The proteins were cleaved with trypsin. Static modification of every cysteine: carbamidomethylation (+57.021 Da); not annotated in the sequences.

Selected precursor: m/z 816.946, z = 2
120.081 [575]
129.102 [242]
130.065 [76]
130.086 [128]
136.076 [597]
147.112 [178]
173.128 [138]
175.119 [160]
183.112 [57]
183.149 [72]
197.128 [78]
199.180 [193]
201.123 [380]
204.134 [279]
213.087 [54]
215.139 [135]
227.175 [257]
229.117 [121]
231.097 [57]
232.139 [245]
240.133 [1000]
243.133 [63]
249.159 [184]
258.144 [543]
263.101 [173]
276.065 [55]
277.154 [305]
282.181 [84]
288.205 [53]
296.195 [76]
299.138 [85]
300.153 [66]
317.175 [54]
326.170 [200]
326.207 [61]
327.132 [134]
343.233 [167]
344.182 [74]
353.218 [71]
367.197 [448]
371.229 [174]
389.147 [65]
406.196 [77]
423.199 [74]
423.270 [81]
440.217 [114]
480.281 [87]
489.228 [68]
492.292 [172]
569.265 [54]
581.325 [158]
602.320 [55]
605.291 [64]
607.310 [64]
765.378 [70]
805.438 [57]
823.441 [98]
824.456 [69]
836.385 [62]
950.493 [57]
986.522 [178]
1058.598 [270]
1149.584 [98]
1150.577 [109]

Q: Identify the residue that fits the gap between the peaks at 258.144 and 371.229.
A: Delta = 113.085; match: leucine or isoleucine (L/I) (residue mass 113.084).

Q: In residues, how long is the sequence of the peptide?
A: 14 residues long.

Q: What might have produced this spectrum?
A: GSLLLYYLETLYGK
ID confidence: 0.99

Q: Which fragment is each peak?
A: 147.11: y1, 204.13: y2, 367.20: y3, 480.28: y4, 581.33: y5, 986.52: y8, 1149.58: y9, 258.14: b3, 371.23: b4, 129.10: y1-H2O, 130.09: y1-NH3, 805.44: y7-H2O, 240.13: b3-H2O, 353.22: b4-H2O, 343.23: a4, 326.17: int LET-H2O, 344.18: int LET, 406.20: int YLE, 440.22: int LYY, 136.08: immonium Y, 1150.58: y9 13C

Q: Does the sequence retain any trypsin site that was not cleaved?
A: It has none.

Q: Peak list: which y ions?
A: y1, y2, y3, y4, y5, y8 and y9.